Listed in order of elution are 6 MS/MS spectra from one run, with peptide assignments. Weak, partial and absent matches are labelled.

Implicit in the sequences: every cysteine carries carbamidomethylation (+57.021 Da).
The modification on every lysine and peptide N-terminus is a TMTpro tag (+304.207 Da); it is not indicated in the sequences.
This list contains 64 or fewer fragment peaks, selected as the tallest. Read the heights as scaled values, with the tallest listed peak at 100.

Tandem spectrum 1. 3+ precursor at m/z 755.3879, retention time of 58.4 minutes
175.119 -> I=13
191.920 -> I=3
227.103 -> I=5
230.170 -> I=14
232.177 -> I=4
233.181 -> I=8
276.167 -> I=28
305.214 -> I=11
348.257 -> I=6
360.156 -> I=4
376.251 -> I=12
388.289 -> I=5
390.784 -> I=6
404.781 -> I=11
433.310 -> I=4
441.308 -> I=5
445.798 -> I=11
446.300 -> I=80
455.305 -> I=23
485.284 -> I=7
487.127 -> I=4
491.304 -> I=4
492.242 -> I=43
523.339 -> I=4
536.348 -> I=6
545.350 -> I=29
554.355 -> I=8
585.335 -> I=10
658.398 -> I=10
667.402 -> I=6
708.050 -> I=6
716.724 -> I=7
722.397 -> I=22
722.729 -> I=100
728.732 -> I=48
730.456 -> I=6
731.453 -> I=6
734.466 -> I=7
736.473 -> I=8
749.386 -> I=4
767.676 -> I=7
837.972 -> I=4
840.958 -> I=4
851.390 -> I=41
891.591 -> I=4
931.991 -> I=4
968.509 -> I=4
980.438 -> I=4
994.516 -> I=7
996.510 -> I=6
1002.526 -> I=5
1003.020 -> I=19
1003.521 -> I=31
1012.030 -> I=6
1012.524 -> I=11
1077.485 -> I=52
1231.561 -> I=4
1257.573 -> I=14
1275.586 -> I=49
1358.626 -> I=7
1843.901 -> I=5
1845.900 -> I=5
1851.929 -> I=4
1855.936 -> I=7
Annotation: y1 175.119 | y2 276.167 | y4 492.242 | y7 851.390 | y8 980.438 | y9 1077.485 | y11 1275.586 | b1 376.251 | b2++ 404.781 | y11-H2O 1257.573 | y12-H3PO4 1358.626 | b3-H3PO4 891.591 | b3-H3PO4++ 446.300 | b5-H3PO4++ 545.350 | b5-H2O++ 585.335 | b7-H3PO4++ 658.398 | b10-H3PO4++ 837.972 | a1 348.257 | prec-H3PO4+++ 722.729 | prec-H2O+++ 749.386 | internal PE 227.103 | internal PFD 360.156 | whole tag 305.214
Plausible peptides:
* AKT(+79.97)PTPEPFDSETR [fairly confident]
* AKTPT(+79.97)PEPFDSETR [doubtful]
Positional isomers that this scan does not fully resolve.
Error: +1.6 ppm
Bonds covered: 9 of 13
Taxon: Mus musculus
Observed mass: 2263.142 Da
Order not shown by the fragments: P4-T5, P8-D10, S11-E12

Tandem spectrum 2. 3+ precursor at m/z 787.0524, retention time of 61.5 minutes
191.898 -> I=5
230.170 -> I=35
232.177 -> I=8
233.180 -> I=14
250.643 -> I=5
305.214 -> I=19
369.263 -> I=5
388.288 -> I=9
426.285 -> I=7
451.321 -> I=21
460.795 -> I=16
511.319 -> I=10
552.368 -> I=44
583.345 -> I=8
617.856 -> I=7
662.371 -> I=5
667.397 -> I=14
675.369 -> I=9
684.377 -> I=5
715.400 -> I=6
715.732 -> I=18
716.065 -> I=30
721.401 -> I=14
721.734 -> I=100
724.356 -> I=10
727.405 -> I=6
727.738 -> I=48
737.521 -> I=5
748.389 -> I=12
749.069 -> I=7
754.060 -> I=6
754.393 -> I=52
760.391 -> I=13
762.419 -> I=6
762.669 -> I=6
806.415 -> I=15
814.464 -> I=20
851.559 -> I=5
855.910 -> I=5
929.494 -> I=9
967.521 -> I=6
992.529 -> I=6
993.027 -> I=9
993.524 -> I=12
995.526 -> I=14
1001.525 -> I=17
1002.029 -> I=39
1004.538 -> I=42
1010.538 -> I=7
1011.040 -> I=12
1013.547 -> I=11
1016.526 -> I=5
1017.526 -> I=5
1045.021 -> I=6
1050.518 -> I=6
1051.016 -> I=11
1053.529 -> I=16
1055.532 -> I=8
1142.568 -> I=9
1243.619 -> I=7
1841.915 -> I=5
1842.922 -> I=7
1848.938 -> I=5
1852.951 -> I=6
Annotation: y1 451.321 | y2 552.368 | y3 667.397 | y4 814.464 | y5 929.494 | b1 737.521 | b1++ 369.263 | b2 851.559 | b2++ 426.285 | y7-H3PO4 1055.532 | y8-H3PO4 1142.568 | y9-H3PO4 1243.619 | b3-NH3 1001.525 | b3-H3PO4++ 460.795 | b4-H3PO4++ 511.319 | b6-H3PO4++ 583.345 | b8-H3PO4++ 724.356 | prec-H3PO4+++ 754.393 | whole tag 305.214
Plausible peptides:
* KNS(+79.97)TSGS(+79.97)DFDTK [leaning]
* KNS(+79.97)TS(+79.97)GSDFDTK [doubtful]
Positional isomers that this scan does not fully resolve.
Taxon: Mus musculus
Observed mass: 2358.135 Da

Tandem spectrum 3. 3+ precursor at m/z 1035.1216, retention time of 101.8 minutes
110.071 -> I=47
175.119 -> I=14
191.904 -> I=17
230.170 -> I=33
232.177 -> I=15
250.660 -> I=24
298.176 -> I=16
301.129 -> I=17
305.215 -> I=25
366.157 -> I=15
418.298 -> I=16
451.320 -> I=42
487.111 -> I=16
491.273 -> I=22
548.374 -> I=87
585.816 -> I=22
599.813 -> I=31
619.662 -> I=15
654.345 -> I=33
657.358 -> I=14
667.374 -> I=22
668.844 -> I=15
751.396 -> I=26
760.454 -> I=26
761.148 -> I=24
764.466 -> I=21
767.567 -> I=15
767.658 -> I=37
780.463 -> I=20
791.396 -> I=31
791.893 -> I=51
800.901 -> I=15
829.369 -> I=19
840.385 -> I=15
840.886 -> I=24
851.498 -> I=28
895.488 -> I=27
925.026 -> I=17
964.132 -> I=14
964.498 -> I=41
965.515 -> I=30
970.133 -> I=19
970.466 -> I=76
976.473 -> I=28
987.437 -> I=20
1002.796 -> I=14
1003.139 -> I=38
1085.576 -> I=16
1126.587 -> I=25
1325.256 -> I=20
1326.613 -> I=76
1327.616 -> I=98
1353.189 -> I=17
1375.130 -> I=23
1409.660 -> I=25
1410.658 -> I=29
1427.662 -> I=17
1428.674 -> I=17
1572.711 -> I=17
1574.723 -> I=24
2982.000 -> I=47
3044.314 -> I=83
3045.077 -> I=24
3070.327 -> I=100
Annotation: y1 175.119 | y6 829.369 | y8 987.437 | y11 1326.613 | b4 667.374 | b5 780.463 | b6 895.488 | y12-H3PO4 1409.660 | y13-H3PO4 1572.711 | b9-H3PO4++ 599.813 | b12-H3PO4++ 840.385 | imm. H 110.071 | whole tag 305.215 | b12-H3PO4++ 13C 840.886 | y11 13C 1327.616 | y12-H3PO4 13C 1410.658
Plausible peptides:
* GSFALDS(+79.97)PHHYT(+79.97)PIEGTPYCFSR [fairly confident]
Error: +3.9 ppm
Bonds covered: 7 of 22
Taxon: Mus musculus
Observed mass: 3102.343 Da
Order not shown by the fragments: G1-A4, S7-T12, P13-E15, G16-T17, P18-S22

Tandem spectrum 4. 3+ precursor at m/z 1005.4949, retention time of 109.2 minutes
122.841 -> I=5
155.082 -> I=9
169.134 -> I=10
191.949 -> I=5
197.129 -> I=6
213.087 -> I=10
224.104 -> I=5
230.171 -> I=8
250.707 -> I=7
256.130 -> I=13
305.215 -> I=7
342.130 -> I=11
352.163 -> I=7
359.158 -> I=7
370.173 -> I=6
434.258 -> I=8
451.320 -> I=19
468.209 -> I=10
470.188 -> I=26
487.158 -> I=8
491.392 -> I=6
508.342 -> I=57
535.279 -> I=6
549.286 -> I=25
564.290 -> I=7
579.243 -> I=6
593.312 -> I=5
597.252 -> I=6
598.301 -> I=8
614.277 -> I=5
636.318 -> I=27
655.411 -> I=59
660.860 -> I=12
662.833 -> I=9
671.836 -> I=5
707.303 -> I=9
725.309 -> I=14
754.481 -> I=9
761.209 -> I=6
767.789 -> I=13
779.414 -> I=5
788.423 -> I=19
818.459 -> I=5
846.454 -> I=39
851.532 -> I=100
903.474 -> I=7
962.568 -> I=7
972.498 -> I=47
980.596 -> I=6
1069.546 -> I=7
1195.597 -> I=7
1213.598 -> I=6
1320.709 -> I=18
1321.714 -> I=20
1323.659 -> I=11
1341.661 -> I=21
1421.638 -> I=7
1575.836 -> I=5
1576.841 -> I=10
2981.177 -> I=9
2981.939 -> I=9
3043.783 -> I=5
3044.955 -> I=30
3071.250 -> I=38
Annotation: y1 451.320 | y2 508.342 | y3 655.411 | y4 754.481 | y5 851.532 | y9 1320.709 | y9++ 660.860 | y12 1575.836 | y12++ 788.423 | b1 434.258 | b2 549.286 | b3 636.318 | b5 846.454 | b6 903.474 | y6-NH3 962.568 | y12-H2O++ 779.414 | b7-H3PO4 972.498 | b8-H3PO4 1069.546 | b10-H3PO4 1213.598 | b11-H3PO4 1341.661 | b11-H2O 1421.638 | a5 818.459 | internal PG 155.082 | internal PV-CO 169.134 | internal PV 197.129 | internal PD 213.087 | internal PGT 256.130 | internal PDE 342.130 | internal PGSQ 370.173 | internal PGTPD 468.209 | internal PDEQ 470.188 | internal PGTPDE 597.252 | whole tag 305.215 | y9 13C 1321.714
Plausible peptides:
* EDSPLGS(+79.97)PGSQPGTPDEQPVFGK [confident]
Error: +2.0 ppm
Bonds covered: 12 of 22
Taxon: Mus musculus
Observed mass: 3013.463 Da
Order not shown by the fragments: P4-L5, S7-Q11, P12-T14, P15-Q18

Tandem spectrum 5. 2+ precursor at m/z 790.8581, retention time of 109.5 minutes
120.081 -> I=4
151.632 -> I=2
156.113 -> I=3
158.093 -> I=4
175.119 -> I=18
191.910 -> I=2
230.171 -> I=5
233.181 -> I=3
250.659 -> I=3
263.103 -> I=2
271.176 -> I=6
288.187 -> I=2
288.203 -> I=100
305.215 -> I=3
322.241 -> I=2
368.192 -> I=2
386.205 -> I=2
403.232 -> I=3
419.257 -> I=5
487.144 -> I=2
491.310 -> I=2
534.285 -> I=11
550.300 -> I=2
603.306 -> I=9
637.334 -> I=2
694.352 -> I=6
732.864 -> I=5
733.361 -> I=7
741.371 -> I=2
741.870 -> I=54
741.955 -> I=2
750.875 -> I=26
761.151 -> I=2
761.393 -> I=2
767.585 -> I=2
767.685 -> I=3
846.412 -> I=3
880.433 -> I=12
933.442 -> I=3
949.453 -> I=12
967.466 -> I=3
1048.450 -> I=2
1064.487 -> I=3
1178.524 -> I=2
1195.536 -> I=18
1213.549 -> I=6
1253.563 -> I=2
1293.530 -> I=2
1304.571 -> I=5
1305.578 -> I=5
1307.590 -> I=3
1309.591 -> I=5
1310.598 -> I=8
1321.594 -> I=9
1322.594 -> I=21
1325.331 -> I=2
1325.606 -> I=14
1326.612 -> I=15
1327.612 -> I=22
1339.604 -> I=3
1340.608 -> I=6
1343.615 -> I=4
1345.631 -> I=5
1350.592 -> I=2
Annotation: y1 175.119 | y2 288.203 | y3 403.232 | y4 550.300 | y5 637.334 | y6 694.352 | y7 880.433 | b1 419.257 | b2 534.285 | y1-NH3 158.093 | y2-NH3 271.176 | y3-NH3 386.205 | y8-H3PO4 949.453 | y9-H3PO4 1064.487 | b3-H3PO4 603.306 | b5-H3PO4 846.412 | b6-H3PO4 933.442 | b8-H3PO4 1195.536 | prec-H3PO4++ 741.870 | internal FD 263.103 | imm. F 120.081 | whole tag 305.215
Plausible peptides:
* NDS(+79.97)WGSFDLR [confident]
Error: +1.5 ppm
Bonds covered: 9 of 9
Taxon: Mus musculus
Observed mass: 1579.702 Da
Order not shown by the fragments: none

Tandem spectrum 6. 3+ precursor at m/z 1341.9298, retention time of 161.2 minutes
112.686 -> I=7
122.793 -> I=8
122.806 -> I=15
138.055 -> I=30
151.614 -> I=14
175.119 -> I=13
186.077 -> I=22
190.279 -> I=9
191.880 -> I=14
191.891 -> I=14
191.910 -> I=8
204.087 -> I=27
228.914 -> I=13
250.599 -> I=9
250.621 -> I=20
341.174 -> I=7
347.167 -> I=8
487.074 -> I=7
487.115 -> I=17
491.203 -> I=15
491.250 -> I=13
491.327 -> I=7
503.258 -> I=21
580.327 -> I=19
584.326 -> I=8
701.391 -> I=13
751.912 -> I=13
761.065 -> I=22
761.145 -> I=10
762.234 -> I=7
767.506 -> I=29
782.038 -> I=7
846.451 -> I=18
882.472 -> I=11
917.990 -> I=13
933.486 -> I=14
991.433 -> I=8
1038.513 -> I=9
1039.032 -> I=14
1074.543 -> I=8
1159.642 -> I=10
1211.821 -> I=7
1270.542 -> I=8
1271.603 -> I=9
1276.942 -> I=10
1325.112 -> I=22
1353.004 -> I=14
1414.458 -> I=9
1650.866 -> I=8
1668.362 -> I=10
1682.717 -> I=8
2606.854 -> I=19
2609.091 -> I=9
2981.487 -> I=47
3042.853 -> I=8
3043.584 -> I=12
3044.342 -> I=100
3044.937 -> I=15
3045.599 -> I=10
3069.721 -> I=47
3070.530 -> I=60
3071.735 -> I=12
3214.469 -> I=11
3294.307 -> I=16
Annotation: y1 175.119 | b7 1159.642 | b7++ 580.327 | b9++ 701.391 | b10++ 751.912 | b12++ 882.472 | b13++ 917.990
Plausible peptides:
* ERPPFIDLETFNAGS(+79.97)DAGSDSEYES(+79.97)PFVGVGNR [doubtful]
* ERPPFIDLETFNAGS(+79.97)DAGSDSEY(+79.97)ESPFVGVGNR [doubtful]
* ERPPFIDLETFNAGSDAGSDS(+79.97)EYES(+79.97)PFVGVGNR [doubtful]
* ERPPFIDLETFNAGSDAGSDSEY(+79.97)ES(+79.97)PFVGVGNR [doubtful]
Positional isomers that this scan does not fully resolve.
Observed mass: 4022.768 Da

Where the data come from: Origin (species): Mus musculus. The study characterises knock-in mice carrying a human autism-linked Dyrk1a frameshift mutation (I48K) and tests whether early chronic lithium treatment rescues their phenotypes. Whole-brain phospho-proteomes were compared between wild-type and mutant mice, vehicle- or lithium-treated, at postnatal day 21. Only two fraction runs are deposited, so each run likely holds several conditions. Sample details: material: whole brain; time: postnatal day 21; extract: phosphopeptide immunoaffinity enrichment. The protein sample was treated with trypsin for digestion. Run on Orbitrap Fusion, fragmented with HCD.